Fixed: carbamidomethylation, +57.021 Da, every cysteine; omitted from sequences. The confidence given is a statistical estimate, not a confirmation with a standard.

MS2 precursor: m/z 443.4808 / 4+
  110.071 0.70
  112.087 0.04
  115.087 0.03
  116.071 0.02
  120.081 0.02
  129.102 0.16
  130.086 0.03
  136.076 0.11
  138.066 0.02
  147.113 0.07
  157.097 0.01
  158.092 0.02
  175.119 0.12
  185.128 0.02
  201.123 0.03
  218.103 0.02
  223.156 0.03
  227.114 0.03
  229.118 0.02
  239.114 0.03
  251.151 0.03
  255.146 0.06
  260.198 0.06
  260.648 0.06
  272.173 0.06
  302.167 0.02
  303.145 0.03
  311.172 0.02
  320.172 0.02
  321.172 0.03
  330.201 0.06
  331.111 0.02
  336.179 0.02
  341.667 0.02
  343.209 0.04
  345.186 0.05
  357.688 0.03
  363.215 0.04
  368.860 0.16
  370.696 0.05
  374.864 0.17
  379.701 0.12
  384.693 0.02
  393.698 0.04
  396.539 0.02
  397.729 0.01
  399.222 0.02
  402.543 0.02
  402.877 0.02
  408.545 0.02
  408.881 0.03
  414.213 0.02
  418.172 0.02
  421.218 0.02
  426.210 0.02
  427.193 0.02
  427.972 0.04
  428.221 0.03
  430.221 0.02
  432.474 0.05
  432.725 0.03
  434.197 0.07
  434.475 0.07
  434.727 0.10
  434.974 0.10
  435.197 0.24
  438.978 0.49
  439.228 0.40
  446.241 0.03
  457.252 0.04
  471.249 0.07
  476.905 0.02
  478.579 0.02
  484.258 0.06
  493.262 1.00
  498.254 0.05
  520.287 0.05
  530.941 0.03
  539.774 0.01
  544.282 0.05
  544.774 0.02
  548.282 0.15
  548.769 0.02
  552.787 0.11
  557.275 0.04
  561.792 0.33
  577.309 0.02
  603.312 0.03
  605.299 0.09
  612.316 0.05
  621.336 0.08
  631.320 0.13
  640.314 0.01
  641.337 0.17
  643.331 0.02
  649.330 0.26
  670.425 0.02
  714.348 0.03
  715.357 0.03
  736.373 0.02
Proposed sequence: YRDLTHTSRPSNAPR - near certain, 99%
PTMs: none
Error: +1.1 ppm
Backbone bonds with an ion: 12 of 14
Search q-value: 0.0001
Measured neutral mass: 1769.894 Da
Order not shown by the fragments: Y1-R2, T7-S8
Identified fragments: imm. H at 110.071, imm. R-NH3 at 112.087, imm. Y at 136.076, y1-NH3+ at 158.092, y1+ at 175.119, internal DL-CO at 201.123, b3++ at 218.103, internal DL at 229.118, internal TH at 239.114, y2-NH3+ at 255.146, y2+ at 272.173, b2-NH3+ at 303.145, b2+ at 320.172, y6++ at 321.172, y3+ at 343.209, internal TSR at 345.186, y10+++ at 374.864, b6-H2O++ at 384.693, b6++ at 393.698, y7++ at 399.222, y11+++ at 408.545, y11+++ isotope at 408.881, b3-NH3+ at 418.172, internal THTS at 427.193, b3+ at 435.197, parent-H2O++++ at 438.978, parent-NH3++++ at 439.228, y12+++ at 446.241, y4+ at 457.252, b12+++ at 476.905, y9-H2O++ at 484.258, y9++ at 493.262, a4+ at 520.287, y5+ at 544.282, b4+ at 548.282, y10-H2O++ at 552.787, b9-NH3++ at 557.275, y10++ at 561.792, y11-H2O++ at 603.312, y11++ at 612.316, a5+ at 621.336, b5-H2O+ at 631.320, y6+ at 641.337, b5+ at 649.330

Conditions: For digestion, trypsin was used. Note that the data were acquired on Orbitrap Exploris 480 with HCD fragmentation.